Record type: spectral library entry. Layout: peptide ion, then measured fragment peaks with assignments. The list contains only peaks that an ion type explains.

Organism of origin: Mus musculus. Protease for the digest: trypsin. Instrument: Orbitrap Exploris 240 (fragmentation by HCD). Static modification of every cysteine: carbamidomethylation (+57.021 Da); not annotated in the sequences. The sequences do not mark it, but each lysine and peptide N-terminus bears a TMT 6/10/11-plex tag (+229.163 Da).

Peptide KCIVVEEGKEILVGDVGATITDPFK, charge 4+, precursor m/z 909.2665
x=120.08 y=6 F immonium / x=230.17 y=14 tag ion / x=310.70 y=8 y3 2+ / x=376.27 y=19 y1 / x=430.77 y=6 b3 2+ /
x=480.30 y=10 b4 2+ / x=523.34 y=14 y2 / x=529.84 y=7 b5 2+ / x=594.36 y=6 b6 2+ / x=620.39 y=100 y3 /
x=620.69 y=14 b10 3+ / x=658.39 y=14 b11 3+ / x=696.08 y=20 b12 3+ / x=729.10 y=14 b13 3+ / x=735.41 y=14 y4 /
x=786.45 y=31 b15 3+ / x=819.47 y=5 b16 3+ / x=836.46 y=22 y5 / x=838.48 y=8 b17 3+ / x=866.01 y=4 b9 2+ /
x=930.53 y=14 b10 2+ / x=949.54 y=6 y6 / x=987.07 y=13 b11 2+ / x=1043.61 y=16 b12 2+ / x=1050.59 y=4 y7 /
x=1093.15 y=9 b13 2+ / x=1179.17 y=27 b15 2+ / x=1257.21 y=6 b17 2+ / x=1334.25 y=4 b19-H2O 2+
Confidence in the match: 99%

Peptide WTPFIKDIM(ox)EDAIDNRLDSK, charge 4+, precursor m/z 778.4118
x=120.08 y=9 F immonium / x=230.17 y=50 tag ion / x=376.27 y=25 y1 / x=388.25 y=6 a1 / x=416.24 y=18 b1 /
x=463.30 y=38 y2 / x=472.76 y=8 y6-NH3 2+ / x=481.28 y=100 y6 2+ / x=517.29 y=18 b2 / x=578.33 y=11 y3 /
x=616.37 y=7 b6 2+ / x=630.85 y=37 y9 2+ / x=673.88 y=47 b7 2+ / x=691.41 y=17 y4 / x=730.43 y=8 b8 2+ /
x=762.41 y=63 precursor-CH4SO 4+ / x=762.66 y=75 precursor-CH4SO 4+ isotope / x=830.48 y=7 y5-NH3
Confidence in the match: 99%